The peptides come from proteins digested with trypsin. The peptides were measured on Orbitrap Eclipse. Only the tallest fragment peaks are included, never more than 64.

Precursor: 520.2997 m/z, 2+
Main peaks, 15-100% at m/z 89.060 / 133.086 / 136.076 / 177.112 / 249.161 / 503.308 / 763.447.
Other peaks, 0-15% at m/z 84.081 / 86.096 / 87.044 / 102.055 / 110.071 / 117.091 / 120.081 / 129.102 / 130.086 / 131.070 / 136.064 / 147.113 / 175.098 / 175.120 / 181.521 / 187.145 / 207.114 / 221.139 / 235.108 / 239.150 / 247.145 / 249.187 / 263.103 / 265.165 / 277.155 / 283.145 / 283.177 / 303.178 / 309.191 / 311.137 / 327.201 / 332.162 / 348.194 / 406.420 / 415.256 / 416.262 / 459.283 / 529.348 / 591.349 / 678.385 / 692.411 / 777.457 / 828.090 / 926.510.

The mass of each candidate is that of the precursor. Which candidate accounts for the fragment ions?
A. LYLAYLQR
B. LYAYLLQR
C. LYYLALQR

Selected: B, LYAYLLQR.

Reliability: very high, 99%
Peak identities: y_6 (763.447), immonium Y (136.076), a_2 (249.161), y_5 (692.411), immonium L/I (86.096), y_7 (926.510), b_2 (277.155), y_4 (529.348), y_3 (416.262), b_3 (348.194), y_1 (175.120), y_2 (303.178)